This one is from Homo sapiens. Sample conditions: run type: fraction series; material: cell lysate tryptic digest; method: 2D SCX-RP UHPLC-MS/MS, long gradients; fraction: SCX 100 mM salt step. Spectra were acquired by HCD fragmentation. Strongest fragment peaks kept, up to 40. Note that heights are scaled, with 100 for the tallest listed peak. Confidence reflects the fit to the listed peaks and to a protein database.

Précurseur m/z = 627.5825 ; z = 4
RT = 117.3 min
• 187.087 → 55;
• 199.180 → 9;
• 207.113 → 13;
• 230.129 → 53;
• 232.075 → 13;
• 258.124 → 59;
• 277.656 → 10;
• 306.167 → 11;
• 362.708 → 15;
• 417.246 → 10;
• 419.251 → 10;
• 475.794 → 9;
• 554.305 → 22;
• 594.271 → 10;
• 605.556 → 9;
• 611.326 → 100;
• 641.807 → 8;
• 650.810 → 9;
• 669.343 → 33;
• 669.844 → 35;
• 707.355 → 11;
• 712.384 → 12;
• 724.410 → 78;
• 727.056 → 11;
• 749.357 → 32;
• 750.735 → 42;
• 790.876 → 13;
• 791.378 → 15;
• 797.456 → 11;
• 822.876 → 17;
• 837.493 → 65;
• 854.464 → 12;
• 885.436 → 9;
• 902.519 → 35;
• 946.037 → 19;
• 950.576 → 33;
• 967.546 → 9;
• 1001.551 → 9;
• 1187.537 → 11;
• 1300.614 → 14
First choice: AWAC[Carbamidomethyl]QSPLGKEDTLLLIGHLER
Certainty: high
Calculated mass: 2506.3002 Da
Precursor error: +0.3 ppm
Backbone bonds with an ion: 11 of 21
Protein's organism: Homo sapiens
Neutral mass: 2506.301 Da
Order not fixed by the main ion series: A1-W2, C4-Q5, P7-L8, G9-L14, L20-R22
Labelled peaks:
a2	230.13
int(AC[Carbamidomethyl])	232.08
b2	258.12
y4²⁺	277.66
y5²⁺	306.17
y6²⁺	362.71
y3	417.25
y7²⁺	419.25
y8²⁺	475.79
y4	554.31
y5	611.33
y6	724.41
y19³⁺	727.06
y20³⁺	750.74
y14²⁺	797.46
y7	837.49
y16²⁺	902.52
y17²⁺	946.04
y8	950.58
y18-NH3²⁺	1001.55